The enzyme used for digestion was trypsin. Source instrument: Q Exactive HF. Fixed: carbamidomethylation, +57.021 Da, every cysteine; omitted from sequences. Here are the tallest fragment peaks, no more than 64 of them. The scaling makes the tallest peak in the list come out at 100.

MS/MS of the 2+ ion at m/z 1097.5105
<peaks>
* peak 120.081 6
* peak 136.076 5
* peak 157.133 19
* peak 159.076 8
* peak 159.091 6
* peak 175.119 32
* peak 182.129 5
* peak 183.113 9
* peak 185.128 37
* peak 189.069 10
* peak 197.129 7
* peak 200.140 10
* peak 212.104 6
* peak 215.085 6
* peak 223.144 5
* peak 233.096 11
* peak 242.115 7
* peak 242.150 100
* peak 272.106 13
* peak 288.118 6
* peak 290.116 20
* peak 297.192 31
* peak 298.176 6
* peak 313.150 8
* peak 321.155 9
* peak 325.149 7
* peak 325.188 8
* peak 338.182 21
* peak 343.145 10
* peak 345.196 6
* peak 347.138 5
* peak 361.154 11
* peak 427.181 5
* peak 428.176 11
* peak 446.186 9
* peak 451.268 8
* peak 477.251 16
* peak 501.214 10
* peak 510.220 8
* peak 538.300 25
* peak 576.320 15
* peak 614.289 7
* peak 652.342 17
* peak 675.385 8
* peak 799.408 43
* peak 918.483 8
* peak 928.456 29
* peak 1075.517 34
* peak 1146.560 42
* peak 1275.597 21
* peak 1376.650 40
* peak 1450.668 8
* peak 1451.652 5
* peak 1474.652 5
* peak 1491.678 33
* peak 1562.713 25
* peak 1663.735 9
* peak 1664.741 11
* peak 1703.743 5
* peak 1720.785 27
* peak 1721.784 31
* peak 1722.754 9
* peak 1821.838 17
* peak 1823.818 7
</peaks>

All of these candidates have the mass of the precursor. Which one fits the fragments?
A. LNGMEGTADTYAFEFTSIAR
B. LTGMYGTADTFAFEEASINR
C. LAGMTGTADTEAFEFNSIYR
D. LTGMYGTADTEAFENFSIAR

(C)

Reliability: near certain
Matched peaks: 120.08 (imm(F)) | 136.08 (imm(Y)) | 157.13 (a2) | 159.08 (int TG) | 175.12 (y1) | 185.13 (b2) | 189.07 (int GM) | 215.09 (int MT-H2O) | 233.10 (int MT) | 242.15 (b3) | 272.11 (int GMT-H2O) | 288.12 (int TAD) | 290.12 (int GMT) | 321.16 (y2-NH3) | 338.18 (y2) | 347.14 (int GMTG) | 361.15 (int AGMT) | 451.27 (y3) | 538.30 (y4) | 614.29 (b7-H2O) | 652.34 (y5) | 799.41 (y6) | 928.46 (y7) | 1075.52 (y8) | 1146.56 (y9) | 1275.60 (y10) | 1376.65 (y11) | 1474.65 (y12-NH3) | 1491.68 (y12) | 1562.71 (y13) | 1703.74 (y15-NH3) | 1720.79 (y15) | 1721.78 (y15 isotope) | 1821.84 (y16)